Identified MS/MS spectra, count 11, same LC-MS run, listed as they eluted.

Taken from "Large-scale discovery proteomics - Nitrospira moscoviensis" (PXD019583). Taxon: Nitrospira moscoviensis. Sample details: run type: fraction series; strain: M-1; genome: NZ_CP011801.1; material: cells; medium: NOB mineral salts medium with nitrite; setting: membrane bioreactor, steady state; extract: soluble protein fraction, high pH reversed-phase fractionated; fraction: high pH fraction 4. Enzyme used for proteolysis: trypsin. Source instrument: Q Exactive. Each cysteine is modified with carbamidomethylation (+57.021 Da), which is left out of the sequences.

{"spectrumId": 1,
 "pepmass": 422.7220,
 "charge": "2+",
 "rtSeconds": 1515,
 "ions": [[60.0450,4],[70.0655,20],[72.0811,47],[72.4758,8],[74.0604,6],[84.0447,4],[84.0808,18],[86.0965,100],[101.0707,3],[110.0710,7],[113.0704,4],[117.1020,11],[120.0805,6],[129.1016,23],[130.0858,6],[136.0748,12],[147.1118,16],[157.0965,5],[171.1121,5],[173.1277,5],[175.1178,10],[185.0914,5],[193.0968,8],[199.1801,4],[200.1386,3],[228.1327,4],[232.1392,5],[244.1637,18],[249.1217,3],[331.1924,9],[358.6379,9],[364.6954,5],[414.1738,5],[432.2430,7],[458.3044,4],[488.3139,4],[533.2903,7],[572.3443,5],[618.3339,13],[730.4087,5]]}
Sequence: (-17.03)-QSLTTSPK
Probability correct: 99%
Monoisotopic mass: 843.4338 Da | Precursor mass error: -5.1 ppm | Bonds covered: 5 of 7 | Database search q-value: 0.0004 | Neutral mass: 843.429 Da
Peak identities:
  60.0450 imm(S)
  70.0655 imm(P)
  74.0604 imm(T)
  84.0447 a1
  84.0808 imm(K-NH3)
  86.0965 imm(L/I)
  101.0707 imm(Q)
  129.1016 y1-H2O
  130.0858 y1-NH3
  147.1118 y1
  157.0965 internal-SP-CO
  185.0914 internal-SP
  244.1637 y2
  331.1924 y3
  432.2430 y4
  533.2903 y5

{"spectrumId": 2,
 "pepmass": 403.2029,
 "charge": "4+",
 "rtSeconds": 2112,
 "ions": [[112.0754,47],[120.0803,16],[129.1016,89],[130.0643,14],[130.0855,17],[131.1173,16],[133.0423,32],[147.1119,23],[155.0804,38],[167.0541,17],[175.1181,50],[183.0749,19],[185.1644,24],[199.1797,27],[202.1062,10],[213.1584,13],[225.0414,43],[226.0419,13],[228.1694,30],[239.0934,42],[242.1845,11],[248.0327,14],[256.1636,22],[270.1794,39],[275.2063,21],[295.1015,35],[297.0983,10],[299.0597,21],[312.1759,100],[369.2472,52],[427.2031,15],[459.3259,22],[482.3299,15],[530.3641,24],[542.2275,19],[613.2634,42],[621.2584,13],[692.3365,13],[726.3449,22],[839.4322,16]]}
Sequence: EACDFRDSVAAIKK
Probability correct: 90%
Monoisotopic mass: 1608.7930 Da | Precursor mass error: -6.5 ppm | Bonds covered: 4 of 13 | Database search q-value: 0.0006 | Neutral mass: 1608.782 Da
Peak identities:
  120.0803 imm(F)
  129.1016 y1-H2O
  130.0855 y1-NH3
  133.0423 imm(C(cam))
  147.1119 y1
  183.0749 b2-H2O
  275.2063 y2
  459.3259 y4
  530.3641 y5

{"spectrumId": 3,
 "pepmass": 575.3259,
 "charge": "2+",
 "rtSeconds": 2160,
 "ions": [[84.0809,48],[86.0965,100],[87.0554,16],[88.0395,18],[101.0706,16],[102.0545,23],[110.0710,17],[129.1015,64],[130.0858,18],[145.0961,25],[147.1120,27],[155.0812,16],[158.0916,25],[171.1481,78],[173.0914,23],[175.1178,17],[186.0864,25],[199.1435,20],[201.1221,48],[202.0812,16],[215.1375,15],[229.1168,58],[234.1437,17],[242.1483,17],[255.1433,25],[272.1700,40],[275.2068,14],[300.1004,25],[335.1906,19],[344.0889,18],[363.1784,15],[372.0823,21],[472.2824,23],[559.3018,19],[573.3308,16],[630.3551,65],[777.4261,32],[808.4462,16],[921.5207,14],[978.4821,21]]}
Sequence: VELSEAFVKK
Probability correct: 90%
Monoisotopic mass: 1148.6441 Da | Precursor mass error: -6.0 ppm | Bonds covered: 4 of 9 | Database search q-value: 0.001 | Neutral mass: 1148.637 Da
Peak identities:
  84.0809 imm(K-NH3)
  86.0965 imm(L/I)
  102.0545 imm(E)
  129.1015 y1-H2O
  130.0858 y1-NH3
  147.1120 y1
  201.1221 a2
  229.1168 b2
  275.2068 y2
  808.4462 y7

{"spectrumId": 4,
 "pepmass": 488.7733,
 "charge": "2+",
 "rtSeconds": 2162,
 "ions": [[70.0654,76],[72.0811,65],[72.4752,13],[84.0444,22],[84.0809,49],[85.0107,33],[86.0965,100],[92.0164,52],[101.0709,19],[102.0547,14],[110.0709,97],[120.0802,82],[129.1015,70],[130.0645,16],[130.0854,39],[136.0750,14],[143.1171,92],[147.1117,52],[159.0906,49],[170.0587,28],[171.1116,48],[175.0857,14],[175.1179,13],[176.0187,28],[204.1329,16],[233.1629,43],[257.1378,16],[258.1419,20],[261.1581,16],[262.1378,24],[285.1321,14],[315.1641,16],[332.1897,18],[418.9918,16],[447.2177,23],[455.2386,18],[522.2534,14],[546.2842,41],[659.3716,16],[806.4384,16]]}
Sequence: AVFIVDQGK
Probability correct: 99%
Monoisotopic mass: 975.5389 Da | Precursor mass error: -7.0 ppm | Bonds covered: 7 of 8 | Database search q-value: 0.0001 | Neutral mass: 975.532 Da
Peak identities:
  72.0811 imm(V)
  84.0444 imm(Q-NH3)
  84.0809 imm(K-NH3)
  86.0965 imm(L/I)
  101.0709 imm(Q)
  120.0802 imm(F)
  129.1015 y1-H2O
  130.0854 y1-NH3
  143.1171 a2
  147.1117 y1
  171.1116 b2
  204.1329 y2
  233.1629 internal-FI-CO
  261.1581 internal-FI
  315.1641 y3-NH3
  332.1897 y3
  447.2177 y4
  546.2842 y5
  659.3716 y6
  806.4384 y7

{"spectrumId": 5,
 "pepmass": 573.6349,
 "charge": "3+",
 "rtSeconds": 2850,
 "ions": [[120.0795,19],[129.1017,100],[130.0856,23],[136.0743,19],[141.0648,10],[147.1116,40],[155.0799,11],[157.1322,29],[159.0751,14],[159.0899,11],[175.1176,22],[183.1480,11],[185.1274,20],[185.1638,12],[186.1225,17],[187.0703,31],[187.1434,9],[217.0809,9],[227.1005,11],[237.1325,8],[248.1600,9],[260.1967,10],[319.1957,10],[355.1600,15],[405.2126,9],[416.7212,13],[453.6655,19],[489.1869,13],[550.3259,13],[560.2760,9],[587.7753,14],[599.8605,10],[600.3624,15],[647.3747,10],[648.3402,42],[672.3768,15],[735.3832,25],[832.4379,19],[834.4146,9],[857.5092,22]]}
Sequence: KMELALSNPSSAETIK
Probability correct: 90%
Monoisotopic mass: 1717.8920 Da | Precursor mass error: -5.3 ppm | Bonds covered: 4 of 15 | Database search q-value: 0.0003 | Neutral mass: 1717.883 Da
Peak identities:
  129.1017 y1-H2O
  130.0856 y1-NH3
  147.1116 y1
  237.1325 y4-NH3++
  260.1967 y2
  416.7212 y8++
  735.3832 y7
  832.4379 y8

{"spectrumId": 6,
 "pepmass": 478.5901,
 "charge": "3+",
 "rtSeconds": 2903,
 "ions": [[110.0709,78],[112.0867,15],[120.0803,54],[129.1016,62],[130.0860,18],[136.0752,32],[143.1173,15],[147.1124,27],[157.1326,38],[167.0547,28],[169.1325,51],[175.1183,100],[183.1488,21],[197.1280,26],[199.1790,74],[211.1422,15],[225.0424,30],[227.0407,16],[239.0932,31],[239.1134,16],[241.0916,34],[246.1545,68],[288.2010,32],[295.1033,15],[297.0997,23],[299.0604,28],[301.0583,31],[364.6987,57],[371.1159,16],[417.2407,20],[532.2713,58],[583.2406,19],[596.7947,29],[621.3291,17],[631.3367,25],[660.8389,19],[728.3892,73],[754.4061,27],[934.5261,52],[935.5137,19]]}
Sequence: IKYTDEPLGEIR
Probability correct: 99%
Monoisotopic mass: 1432.7562 Da | Precursor mass error: -5.4 ppm | Bonds covered: 6 of 11 | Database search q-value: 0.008 | Neutral mass: 1432.748 Da
Peak identities:
  112.0867 imm(R-NH3)
  136.0752 imm(Y)
  175.1183 y1
  288.2010 y2
  417.2407 y3
  596.7947 y10++
  621.3291 b5
  660.8389 y11++

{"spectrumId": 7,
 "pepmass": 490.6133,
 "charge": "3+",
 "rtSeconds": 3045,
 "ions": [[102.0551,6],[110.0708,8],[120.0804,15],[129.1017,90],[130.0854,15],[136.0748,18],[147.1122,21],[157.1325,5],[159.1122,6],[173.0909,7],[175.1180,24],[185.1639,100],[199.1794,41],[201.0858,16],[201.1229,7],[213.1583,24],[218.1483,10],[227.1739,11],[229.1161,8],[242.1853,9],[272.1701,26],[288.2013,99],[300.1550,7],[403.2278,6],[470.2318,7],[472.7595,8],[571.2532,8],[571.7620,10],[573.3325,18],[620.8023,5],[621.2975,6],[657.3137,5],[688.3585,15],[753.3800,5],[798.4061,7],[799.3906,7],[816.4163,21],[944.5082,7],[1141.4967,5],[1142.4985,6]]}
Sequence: LVEALKQDGIDIR
Probability correct: 99%
Monoisotopic mass: 1468.8249 Da | Precursor mass error: -4.7 ppm | Bonds covered: 8 of 12 | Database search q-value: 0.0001 | Neutral mass: 1468.818 Da
Peak identities:
  102.0551 imm(E)
  173.0909 internal-EA-CO
  175.1180 y1
  185.1639 a2
  201.0858 internal-EA
  201.1229 internal-VE-CO
  213.1583 b2
  229.1161 internal-VE
  242.1853 internal-LK
  288.2013 y2
  300.1550 internal-VEA
  403.2278 y3
  472.7595 y8++
  573.3325 y5
  688.3585 y6
  798.4061 y7-H2O
  799.3906 y7-NH3
  816.4163 y7
  944.5082 y8

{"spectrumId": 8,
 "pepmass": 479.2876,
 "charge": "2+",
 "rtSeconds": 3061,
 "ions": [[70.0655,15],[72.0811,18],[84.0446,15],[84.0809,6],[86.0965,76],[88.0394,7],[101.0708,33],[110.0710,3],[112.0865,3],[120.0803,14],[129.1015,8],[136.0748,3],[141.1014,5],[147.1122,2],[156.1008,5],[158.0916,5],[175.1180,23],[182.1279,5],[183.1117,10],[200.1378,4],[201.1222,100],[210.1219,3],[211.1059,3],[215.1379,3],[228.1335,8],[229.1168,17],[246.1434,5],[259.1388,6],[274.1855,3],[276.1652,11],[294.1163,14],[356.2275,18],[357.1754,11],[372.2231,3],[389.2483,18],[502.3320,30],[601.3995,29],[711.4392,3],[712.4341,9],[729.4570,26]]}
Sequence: DIQVILTR
Probability correct: 99%
Monoisotopic mass: 956.5655 Da | Precursor mass error: -5.0 ppm | Bonds covered: 6 of 7 | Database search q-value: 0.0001 | Neutral mass: 956.561 Da
Peak identities:
  72.0811 imm(V)
  84.0446 imm(Q-NH3)
  86.0965 imm(L/I)
  88.0394 a1
  101.0708 imm(Q)
  112.0865 imm(R-NH3)
  158.0916 y1-NH3
  175.1180 y1
  200.1378 internal-QV-CO
  201.1222 a2
  211.1059 b2-H2O
  215.1379 internal-LT
  228.1335 internal-QV
  229.1168 b2
  259.1388 y2-NH3
  276.1652 y2
  356.2275 y6-H2O++
  357.1754 b3
  372.2231 y3-NH3
  389.2483 y3
  502.3320 y4
  601.3995 y5
  712.4341 y6-NH3
  729.4570 y6

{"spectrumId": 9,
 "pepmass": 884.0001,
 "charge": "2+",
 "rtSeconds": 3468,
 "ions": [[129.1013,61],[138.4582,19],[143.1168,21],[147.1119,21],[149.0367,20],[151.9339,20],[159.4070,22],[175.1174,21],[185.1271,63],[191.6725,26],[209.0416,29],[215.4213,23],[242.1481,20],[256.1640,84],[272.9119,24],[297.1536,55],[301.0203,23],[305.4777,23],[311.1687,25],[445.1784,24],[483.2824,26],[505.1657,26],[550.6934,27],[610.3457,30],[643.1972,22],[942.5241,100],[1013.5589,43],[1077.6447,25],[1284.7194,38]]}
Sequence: IAAVGATVAAPAGATVIDAK
Probability correct: 90%
Monoisotopic mass: 1765.9938 Da | Precursor mass error: -4.6 ppm | Bonds covered: 6 of 19 | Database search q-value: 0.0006 | Neutral mass: 1765.986 Da
Peak identities:
  129.1013 y1-H2O
  147.1119 y1
  185.1271 b2
  242.1481 internal-AAV
  256.1640 b3
  297.1536 internal-APAG
  311.1687 internal-AAPA
  942.5241 y10
  1013.5589 y11
  1284.7194 y14

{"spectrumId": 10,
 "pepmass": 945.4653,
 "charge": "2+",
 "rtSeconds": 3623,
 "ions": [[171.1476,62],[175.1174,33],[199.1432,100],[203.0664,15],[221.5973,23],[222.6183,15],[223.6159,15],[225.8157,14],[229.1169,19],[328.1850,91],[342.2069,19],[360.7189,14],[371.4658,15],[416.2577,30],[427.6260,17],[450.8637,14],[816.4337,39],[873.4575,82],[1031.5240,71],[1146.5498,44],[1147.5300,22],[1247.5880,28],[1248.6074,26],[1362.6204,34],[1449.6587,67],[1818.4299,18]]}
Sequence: VVELSDTDSAGPTMAQIR
Probability correct: 99%
Monoisotopic mass: 1888.9200 Da | Precursor mass error: -2.1 ppm | Bonds covered: 11 of 17 | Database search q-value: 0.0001 | Neutral mass: 1888.916 Da
Peak identities:
  171.1476 a2
  175.1174 y1
  199.1432 b2
  203.0664 internal-SD
  229.1169 internal-VE
  328.1850 b3
  416.2577 y3
  816.4337 y7
  873.4575 y8
  1031.5240 y10
  1146.5498 y11
  1247.5880 y12
  1362.6204 y13
  1449.6587 y14

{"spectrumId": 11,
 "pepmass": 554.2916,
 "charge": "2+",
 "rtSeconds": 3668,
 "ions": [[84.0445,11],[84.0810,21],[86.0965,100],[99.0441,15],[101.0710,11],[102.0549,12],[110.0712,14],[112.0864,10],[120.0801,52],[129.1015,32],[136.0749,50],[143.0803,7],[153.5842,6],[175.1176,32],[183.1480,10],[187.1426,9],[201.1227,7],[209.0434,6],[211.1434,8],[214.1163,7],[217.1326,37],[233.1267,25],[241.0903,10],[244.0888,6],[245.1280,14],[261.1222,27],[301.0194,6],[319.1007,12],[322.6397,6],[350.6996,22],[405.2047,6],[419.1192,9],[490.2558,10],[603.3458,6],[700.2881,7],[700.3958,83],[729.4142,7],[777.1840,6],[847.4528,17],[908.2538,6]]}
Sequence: YPFPLVSER
Probability correct: 99%
Monoisotopic mass: 1106.5760 Da | Precursor mass error: -6.7 ppm | Bonds covered: 5 of 8 | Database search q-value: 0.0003 | Neutral mass: 1106.569 Da
Peak identities:
  84.0445 imm(E-H2O)
  86.0965 imm(L/I)
  102.0549 imm(E)
  112.0864 imm(R-NH3)
  120.0801 imm(F)
  136.0749 imm(Y)
  175.1176 y1
  183.1480 internal-PL-CO
  211.1434 internal-PL
  217.1326 internal-PF-CO
  233.1267 a2
  245.1280 internal-PF
  261.1222 b2
  350.6996 y6++
  490.2558 y4
  603.3458 y5
  700.3958 y6
  847.4528 y7